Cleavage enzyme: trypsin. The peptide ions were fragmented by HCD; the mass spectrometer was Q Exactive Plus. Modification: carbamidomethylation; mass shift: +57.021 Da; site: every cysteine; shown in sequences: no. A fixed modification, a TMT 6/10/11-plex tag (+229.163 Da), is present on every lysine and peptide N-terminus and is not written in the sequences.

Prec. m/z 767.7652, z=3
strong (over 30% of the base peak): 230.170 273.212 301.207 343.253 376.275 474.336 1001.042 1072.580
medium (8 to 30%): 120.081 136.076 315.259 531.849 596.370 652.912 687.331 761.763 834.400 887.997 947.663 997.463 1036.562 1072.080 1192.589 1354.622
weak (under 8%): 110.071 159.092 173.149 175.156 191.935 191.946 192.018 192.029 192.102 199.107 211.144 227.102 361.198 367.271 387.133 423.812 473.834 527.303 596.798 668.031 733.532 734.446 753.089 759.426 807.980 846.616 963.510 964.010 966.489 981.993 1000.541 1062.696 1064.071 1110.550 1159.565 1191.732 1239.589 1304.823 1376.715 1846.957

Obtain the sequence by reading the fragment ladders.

The neutral mass is 2300.274 Da for the 3+ precursor at m/z 767.7652.

From a start of water plus a proton (19.018), the y ions read from the C-terminal end:
y1 376.275: +357.257 = K(+229.16)
y2 733.532: +357.257 = K(+229.16)
y3 846.616: +113.084 = L/I
y4 947.663: +101.047 = T
y5 1062.696: +115.033 = D
y6 1191.732: +129.036 = E
y7 1304.823: +113.091 = L/I
Taking the last y ion from MH+ leaves 996.46 = an unresolved gap

b ladder, read from the N-terminal end, beginning with a proton (1.007):
b1 301.207: +300.200 = A with the terminal +229.16
b3 527.303: +226.096 = perhaps E + P (order unknown)
b4 687.331: +160.028 = C(+57.02)
b5 834.400: +147.069 = F
b6 997.463: +163.063 = Y
b7 1110.550: +113.087 = L/I
b8 1239.589: +129.039 = E
b9 1354.622: +115.033 = D

Sequence with mass gaps: A<gap 226.096>CFYLEDTLKK. Mass does not tell L from I, so L stands for either.

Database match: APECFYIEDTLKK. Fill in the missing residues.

The gap of 226.096 is PE, calculated 226.095.
The whole peptide comes to 2300.269 Da, against 2300.274 measured.

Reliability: 0.99
Identified fragments: 120.081 -> immonium F, 136.076 -> immonium Y, 199.107 -> internal PE-28, 227.102 -> internal PE, 230.170 -> cleaved tag, 273.212 -> a1, 301.207 -> b1, 367.271 -> y2^2, 376.275 -> y1, 387.133 -> internal PEC, 423.812 -> y3^2, 474.336 -> y4^2, 527.303 -> b3, 531.849 -> y5^2, 596.370 -> y6^2, 652.912 -> y7^2, 687.331 -> b4, 733.532 -> y2, 734.446 -> y8^2, 761.763 -> prec-18^3, 807.980 -> y9^2, 834.400 -> b5, 846.616 -> y3, 887.997 -> y10^2, 947.663 -> y4, 963.510 -> b12^2, 964.010 -> b12^2 M+1, 997.463 -> b6, 1001.042 -> y12^2, 1062.696 -> y5, 1110.550 -> b7, 1191.732 -> y6, 1239.589 -> b8, 1304.823 -> y7, 1354.622 -> b9